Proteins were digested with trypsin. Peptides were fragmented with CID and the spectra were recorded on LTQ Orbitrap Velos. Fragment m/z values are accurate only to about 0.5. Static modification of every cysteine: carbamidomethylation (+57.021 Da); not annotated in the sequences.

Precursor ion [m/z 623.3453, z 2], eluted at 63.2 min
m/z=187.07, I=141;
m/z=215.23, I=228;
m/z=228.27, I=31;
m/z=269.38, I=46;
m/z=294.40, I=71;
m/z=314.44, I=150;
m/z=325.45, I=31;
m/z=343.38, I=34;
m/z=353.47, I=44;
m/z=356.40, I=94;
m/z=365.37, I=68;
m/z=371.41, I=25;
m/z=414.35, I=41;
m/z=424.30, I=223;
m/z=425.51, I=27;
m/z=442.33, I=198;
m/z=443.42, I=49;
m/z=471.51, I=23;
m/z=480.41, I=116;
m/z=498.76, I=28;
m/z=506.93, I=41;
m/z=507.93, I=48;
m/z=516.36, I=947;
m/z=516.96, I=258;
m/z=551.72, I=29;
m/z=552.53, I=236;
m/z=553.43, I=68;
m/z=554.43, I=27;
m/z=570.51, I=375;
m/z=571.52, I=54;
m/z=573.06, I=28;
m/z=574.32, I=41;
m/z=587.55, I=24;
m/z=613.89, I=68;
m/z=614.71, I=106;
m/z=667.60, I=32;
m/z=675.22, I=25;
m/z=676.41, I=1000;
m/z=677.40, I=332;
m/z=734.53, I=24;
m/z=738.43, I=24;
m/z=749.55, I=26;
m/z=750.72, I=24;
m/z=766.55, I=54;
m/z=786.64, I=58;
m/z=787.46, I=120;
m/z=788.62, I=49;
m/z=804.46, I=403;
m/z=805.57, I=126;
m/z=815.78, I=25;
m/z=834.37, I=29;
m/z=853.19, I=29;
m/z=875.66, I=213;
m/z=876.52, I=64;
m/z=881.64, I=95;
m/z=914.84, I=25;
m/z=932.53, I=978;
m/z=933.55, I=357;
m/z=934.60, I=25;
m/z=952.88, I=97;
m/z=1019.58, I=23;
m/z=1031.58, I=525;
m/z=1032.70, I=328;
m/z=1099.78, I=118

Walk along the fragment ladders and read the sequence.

Neutral precursor mass: 1244.676 Da, from m/z 623.3453 at charge 2+.

The y series is read from the C-terminus and starts from water plus a proton (19.018):
y2 294.40: +275.38 = a gap, perhaps C(+57.02) + D, or F + K/Q, or K/Q + M(+15.99)
y3 365.37: +70.97 = A
y4 480.41: +115.04 = D
y6 676.41: +196.00 = a gap, perhaps P + V
y7 804.46: +128.05 = K/Q
y8 875.66: +71.20 = A
y9 932.53: +56.87 = G
y10 1031.58: +99.05 = V
Intact peptide (MH+) less the final y ion: 214.10 = a gap, perhaps D + V, or L/I + T

Take a proton (1.007) as the start and read the b series from the N-terminus:
b2 215.23: +214.22 = a gap, perhaps D + V, or L/I + T
b3 314.44: +99.21 = V
b4 371.41: +56.97 = G
b5 442.33: +70.92 = A
b6 570.51: +128.18 = K/Q
b7 667.60: +97.09 = P
b8 766.55: +98.95 = V
b9 881.64: +115.09 = D
b10 952.88: +71.24 = A
b11 1099.78: +146.90 = F
The last b ion falls 127.89 short of MH+ minus water, which corresponds to K/Q

So far the sequence reads {214.22}VGA(K/Q)PVDAF(K/Q), with masses in place of the unread parts.

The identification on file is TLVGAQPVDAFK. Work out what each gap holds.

214.22 = TL (calculated 214.132)
Whole peptide: calculated 1244.676 Da, measured 1244.676.

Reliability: high, 99%
Marked peaks:
294.40  y2+
365.37  y3+
480.41  y4+
676.41  y6+
804.46  y7+
875.66  y8+
932.53  y9+
1031.58  y10+
516.36  y10++
573.06  y11++
215.23  b2+
314.44  b3+
371.41  b4+
442.33  b5+
570.51  b6+
667.60  b7+
766.55  b8+
881.64  b9+
952.88  b10+
1099.78  b11+
786.64  y7-H2O+
787.46  y7-NH3+
353.47  b4-H2O+
424.30  b5-H2O+
552.53  b6-H2O+
749.55  b8-NH3+
187.07  a2+
343.38  a4+
414.35  a5+
614.71  prec-H2O++
443.42  b5+ M+1
571.52  b6+ M+1
677.40  y6+ M+1
788.62  y7-NH3+ M+1
805.57  y7+ M+1
876.52  y8+ M+1
933.55  y9+ M+1
1032.70  y10+ M+1